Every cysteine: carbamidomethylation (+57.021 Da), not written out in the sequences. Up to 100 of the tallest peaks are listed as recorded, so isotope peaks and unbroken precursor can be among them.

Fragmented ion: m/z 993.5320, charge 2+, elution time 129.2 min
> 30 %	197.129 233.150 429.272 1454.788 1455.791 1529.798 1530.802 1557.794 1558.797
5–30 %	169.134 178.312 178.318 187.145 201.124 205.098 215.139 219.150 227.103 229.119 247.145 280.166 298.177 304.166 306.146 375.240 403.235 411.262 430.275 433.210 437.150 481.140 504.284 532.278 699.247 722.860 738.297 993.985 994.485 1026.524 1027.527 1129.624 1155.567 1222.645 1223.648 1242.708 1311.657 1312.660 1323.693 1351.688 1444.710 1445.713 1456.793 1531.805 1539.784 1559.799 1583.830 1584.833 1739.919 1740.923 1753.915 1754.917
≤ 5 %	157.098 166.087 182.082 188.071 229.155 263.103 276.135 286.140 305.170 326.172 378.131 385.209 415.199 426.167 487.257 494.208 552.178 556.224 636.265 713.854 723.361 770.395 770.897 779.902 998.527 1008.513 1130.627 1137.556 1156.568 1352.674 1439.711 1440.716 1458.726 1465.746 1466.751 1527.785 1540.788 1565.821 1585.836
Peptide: VFGVEPDLTREGGSIPVTL
Estimated confidence: 0.99
Molecular formula: C89H144N22O29 | Precursor mass error: +1.3 ppm | Matched intensity: 79% | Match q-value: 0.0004 | Species: Homo sapiens | Neutral mass: 1985.049 Da | Cleavage: one end was not made by the enzyme | Residues whose order the peaks leave open: V1-F2, P6-D7, T9-S14, P16-V17, T18-L19
Annotation:
int GV	157.098
int PV-CO	169.134
int PV	197.129
int SI	201.124
int FG	205.098
y2-H2O	215.139
a2	219.150
int EP	227.103
int VE	229.119
y2	233.150
b2	247.145
int SIP-H2O	280.166
int GVE	286.140
int SIP	298.177
b3	304.166
b3 isotope	305.170
int VEP	326.172
a4	375.240
b4	403.235
y4-H2O	411.262
y4	429.272
y4 isotope	430.275
int FGVE	433.210
a5	504.284
b5	532.278
b14-H2O++	713.854
b14++	722.860
b14++ isotope	723.361
b15-H2O++	770.395
b15-H2O++ isotope	770.897
y11	1129.624
y11 isotope	1130.627
y12	1242.708
b14	1444.710
b14 isotope	1445.713
y14	1454.788
y14 isotope	1455.791
y14 2nd isotope	1456.793
a15	1529.798
a15 isotope	1530.802
a15 2nd isotope	1531.805
b15-H2O	1539.784
b15-H2O isotope	1540.788
b15	1557.794
b15 isotope	1558.797
b15 2nd isotope	1559.799
y15-H2O	1565.821
y15	1583.830
y15 isotope	1584.833
y15 2nd isotope	1585.836
y17	1739.919
y17 isotope	1740.923
b17	1753.915
b17 isotope	1754.917

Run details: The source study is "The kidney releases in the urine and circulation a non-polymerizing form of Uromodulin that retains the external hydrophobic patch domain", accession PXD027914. The sample analysed here came from Homo sapiens. The protein sample was treated with chymotrypsin for digestion. Fragmentation = HCD.